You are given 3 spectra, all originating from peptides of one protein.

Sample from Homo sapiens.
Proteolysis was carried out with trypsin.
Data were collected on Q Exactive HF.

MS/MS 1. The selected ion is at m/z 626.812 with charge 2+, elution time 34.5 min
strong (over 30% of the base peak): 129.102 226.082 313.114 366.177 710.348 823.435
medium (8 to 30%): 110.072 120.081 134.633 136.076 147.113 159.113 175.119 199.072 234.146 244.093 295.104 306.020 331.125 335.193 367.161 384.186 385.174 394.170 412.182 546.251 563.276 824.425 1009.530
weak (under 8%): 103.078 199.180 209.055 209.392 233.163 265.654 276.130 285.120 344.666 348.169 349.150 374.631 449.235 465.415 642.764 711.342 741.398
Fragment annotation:
- 147.113: y1
- 234.146: y2
- 335.193: y3
- 449.235: y4
- 563.276: y5
- 710.348: y6
- 823.435: y7
- 1009.530: y9
- 244.093: b2
- 331.125: b3
- 129.102: y1-H2O
- 546.251: y5-NH3
- 226.082: b2-H2O
- 313.114: b3-H2O
- 412.182: b4-H2O
- 120.081: imm(F)
Leading candidate: ENSVIFNNTSK [confident, 99%]

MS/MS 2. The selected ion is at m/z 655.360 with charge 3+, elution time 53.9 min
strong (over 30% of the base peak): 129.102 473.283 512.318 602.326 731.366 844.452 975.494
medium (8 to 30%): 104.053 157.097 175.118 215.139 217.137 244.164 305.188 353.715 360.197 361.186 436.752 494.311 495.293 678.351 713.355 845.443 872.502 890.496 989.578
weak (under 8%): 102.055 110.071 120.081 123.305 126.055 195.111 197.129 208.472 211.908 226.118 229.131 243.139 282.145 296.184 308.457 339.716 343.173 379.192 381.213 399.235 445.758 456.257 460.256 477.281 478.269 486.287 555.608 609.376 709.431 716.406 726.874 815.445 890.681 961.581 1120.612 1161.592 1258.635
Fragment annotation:
- 175.118: y1
- 360.197: y3
- 473.283: y4
- 602.326: y5
- 731.366: y6
- 844.452: y7
- 975.494: y8
- 1161.592: y10
- 1258.635: y11
- 678.351: y12++
- 726.874: y13++
- 157.097: b2
- 399.235: b4
- 512.318: b5
- 609.376: b6
- 305.188: b6++
- 353.715: b7++
- 890.496: b9
- 445.758: b9++
- 989.578: b10
- 495.293: b10++
- 1120.612: b11
- 229.131: y2-NH3
- 343.173: y3-NH3
- 456.257: y4-NH3
- 713.355: y6-H2O
- 494.311: b5-H2O
- 296.184: b6-H2O++
- 872.502: b9-H2O
- 436.752: b9-H2O++
- 486.287: b10-H2O++
- 129.102: a2
- 961.581: a10
- 195.111: internal-PP
- 282.145: internal-PPS
- 381.213: internal-PPSV
- 478.269: internal-PPPSV
- 102.055: imm(E)
- 104.053: imm(M)
Leading candidate: GVNKLPPPSVMIEEINAR [confident, 99%]

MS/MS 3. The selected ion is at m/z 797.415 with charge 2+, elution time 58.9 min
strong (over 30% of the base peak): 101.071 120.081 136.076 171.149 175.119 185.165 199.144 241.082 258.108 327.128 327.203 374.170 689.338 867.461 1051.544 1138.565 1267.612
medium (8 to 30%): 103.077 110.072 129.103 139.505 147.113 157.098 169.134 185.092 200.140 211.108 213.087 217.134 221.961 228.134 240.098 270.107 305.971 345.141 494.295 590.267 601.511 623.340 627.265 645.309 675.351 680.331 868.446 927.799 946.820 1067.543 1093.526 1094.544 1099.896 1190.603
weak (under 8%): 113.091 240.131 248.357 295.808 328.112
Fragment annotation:
- 147.113: y1
- 494.295: y4
- 623.340: y5
- 867.461: y7
- 1051.544: y9
- 1138.565: y10
- 1267.612: y11
- 199.144: b2
- 327.203: b3
- 129.103: y1-H2O
- 689.338: y12-H2O++
- 171.149: a2
- 157.098: internal-SP-CO
- 185.092: internal-SP
- 200.140: internal-VQ-CO
- 228.134: internal-VQ
- 240.098: internal-QE-H2O
- 258.108: internal-QE
- 327.128: internal-QES-H2O
- 345.141: internal-QES
- 374.170: internal-PFE
- 101.071: imm(Q)
- 120.081: imm(F)
Leading candidate: VVQESPSPFESFLK [confident, 99%]

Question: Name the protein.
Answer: Flavin-containing monooxygenase 1 (FMO1, Q01740).

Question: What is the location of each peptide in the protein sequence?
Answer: ENSVIFNNTSK (308-318), GVNKLPPPSVMIEEINAR (395-412), VVQESPSPFESFLK (503-516).

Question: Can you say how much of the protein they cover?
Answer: Together they cover 43 out of 532 residues (8%).